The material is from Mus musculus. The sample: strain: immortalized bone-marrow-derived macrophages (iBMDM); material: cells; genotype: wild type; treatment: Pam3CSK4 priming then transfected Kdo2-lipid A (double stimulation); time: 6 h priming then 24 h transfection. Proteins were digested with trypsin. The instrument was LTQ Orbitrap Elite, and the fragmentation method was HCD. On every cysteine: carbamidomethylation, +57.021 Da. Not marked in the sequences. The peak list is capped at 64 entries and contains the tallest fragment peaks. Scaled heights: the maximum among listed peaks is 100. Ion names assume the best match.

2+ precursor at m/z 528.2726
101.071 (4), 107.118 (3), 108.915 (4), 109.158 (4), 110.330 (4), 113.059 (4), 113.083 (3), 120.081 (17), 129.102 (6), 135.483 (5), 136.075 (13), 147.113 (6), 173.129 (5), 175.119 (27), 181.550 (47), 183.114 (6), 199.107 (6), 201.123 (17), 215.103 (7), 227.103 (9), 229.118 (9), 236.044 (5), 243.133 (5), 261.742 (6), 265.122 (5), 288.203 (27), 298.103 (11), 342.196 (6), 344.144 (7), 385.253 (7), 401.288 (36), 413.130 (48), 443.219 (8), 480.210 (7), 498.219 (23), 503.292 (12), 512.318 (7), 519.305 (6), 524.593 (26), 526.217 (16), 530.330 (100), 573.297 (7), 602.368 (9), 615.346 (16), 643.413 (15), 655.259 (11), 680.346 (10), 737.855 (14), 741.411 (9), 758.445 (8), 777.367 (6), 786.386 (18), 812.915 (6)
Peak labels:
m/z 175.12: y1
m/z 288.20: y2
m/z 401.29: y3
m/z 530.33: y4
m/z 643.41: y5
m/z 758.45: y6
m/z 298.10: b3
m/z 413.13: b4
m/z 526.22: b5
m/z 655.26: b6
m/z 512.32: y4-H2O
m/z 741.41: y6-NH3
m/z 498.22: a5
m/z 201.12: DI-CO internal
m/z 229.12: DI internal
m/z 243.13: IE internal
m/z 101.07: imm. Q
Likeliest peptide: (-17.03)-QGEDIEIIR (prob. 99%)
Mods: cyclisation to pyroglutamate on the N-terminus | Elemental formula: C45H74N12O17 | Theoretical neutral mass: 1054.5295 Da | Cleavages seen: 6 of 8 | Protein's organism: Mus musculus | Measured neutral mass: 1054.531 Da